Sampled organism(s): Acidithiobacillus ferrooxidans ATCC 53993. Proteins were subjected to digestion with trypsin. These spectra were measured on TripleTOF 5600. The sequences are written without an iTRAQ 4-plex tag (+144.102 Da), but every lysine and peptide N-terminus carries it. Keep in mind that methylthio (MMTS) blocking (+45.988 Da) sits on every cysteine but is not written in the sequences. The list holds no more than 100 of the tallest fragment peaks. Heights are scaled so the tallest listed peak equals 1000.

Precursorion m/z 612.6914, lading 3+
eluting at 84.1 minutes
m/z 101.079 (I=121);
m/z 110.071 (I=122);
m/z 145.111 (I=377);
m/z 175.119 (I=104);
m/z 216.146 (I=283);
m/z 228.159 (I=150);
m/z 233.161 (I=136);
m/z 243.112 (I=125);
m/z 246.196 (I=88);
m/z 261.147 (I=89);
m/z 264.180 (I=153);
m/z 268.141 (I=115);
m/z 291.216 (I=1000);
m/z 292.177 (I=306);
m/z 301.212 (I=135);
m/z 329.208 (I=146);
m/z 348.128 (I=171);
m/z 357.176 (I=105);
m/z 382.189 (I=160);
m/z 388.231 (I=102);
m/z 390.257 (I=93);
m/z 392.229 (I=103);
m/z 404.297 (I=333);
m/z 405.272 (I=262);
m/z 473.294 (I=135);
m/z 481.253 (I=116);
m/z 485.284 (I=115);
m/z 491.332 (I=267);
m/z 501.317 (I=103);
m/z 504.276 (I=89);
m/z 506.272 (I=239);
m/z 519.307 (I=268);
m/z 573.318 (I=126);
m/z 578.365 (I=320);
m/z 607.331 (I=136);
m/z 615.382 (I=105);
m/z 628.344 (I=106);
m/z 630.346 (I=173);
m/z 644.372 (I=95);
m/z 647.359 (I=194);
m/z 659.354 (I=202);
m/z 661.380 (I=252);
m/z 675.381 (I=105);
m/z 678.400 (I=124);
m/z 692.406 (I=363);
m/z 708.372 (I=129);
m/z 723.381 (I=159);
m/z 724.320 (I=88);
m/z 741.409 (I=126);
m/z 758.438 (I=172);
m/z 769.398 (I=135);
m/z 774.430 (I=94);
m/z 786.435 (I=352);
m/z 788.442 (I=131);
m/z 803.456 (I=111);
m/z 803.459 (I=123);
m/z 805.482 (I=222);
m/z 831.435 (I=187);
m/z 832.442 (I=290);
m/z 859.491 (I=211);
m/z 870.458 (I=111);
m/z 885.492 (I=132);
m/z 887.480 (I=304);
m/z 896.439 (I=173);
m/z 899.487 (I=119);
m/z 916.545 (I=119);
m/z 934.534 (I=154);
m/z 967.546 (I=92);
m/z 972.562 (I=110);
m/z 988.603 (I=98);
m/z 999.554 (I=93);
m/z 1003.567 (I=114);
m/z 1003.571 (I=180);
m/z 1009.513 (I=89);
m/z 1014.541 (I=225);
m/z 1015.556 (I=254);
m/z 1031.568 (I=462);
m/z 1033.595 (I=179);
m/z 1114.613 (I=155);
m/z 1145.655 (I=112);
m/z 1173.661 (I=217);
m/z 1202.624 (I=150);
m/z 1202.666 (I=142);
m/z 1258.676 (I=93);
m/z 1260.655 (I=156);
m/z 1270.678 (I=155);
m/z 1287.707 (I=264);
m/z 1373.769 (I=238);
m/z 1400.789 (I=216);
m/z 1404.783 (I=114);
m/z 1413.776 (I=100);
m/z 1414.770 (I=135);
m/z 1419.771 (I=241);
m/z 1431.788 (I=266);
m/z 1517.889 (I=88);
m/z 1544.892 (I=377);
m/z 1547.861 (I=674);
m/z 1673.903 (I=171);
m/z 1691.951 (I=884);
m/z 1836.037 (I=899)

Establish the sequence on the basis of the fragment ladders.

Charge 3+ and m/z 612.6914 put the neutral mass of the precursor at 1835.052 Da.

Take water plus a proton (19.018) as the start and read the y series from the C-terminus:
y1 291.216: +272.198 = K(+144.10)
y2 404.297: +113.081 = L/I
y3 491.332: +87.035 = S
y4 578.365: +87.033 = S
y5 692.406: +114.041 = N
y6 805.482: +113.076 = L/I
y7 934.534: +129.052 = E
y8 1033.595: +99.061 = V
y? 1431.788: +398.193 = an open gap
y? 1544.892: +113.104 = L/I
Subtract the last y ion from the whole peptide (MH+): 291.17 = F with the terminal +144.10

b ladder, read from the N-terminal end, beginning with a proton (1.007):
b1 292.177: +291.170 = F with the terminal +144.10
b3 519.307: +227.130 = a gap (could be A + R, or L/I + N, or Q + V, in either order)
b4 647.359: +128.052 = Q
b5 803.459: +156.100 = R
b7 1031.568: +228.109 = a gap (could be D + L/I, or E + V, or M + P, in either order)

From b 519.307, y 1431.788 and the neutral mass: 114.03 = N

This spectrum was matched to FLNQRVEINSSIK, which has a computed mass of 1835.051 Da. Note that the steps do not separate L from I.

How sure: 99%
Peak identities: {"a1": 264.18, "y1": 291.22, "b1": 292.18, "int(EIN)": 357.18, "y2": 404.30, "y3": 491.33, "b3": 519.31, "y4": 578.37, "b4-NH3": 630.35, "b4": 647.36, "y5-NH3": 675.38, "y5": 692.41, "b11-NH3++": 708.37, "b5-NH3": 786.44, "b5": 803.46, "y6": 805.48, "b6-NH3": 885.49, "y7": 934.53, "a7": 1003.57, "b7-NH3": 1014.54, "b7": 1031.57, "y8": 1033.60, "y11-H2O": 1413.78, "b11-H2O": 1414.77, "y11": 1431.79, "y12": 1544.89}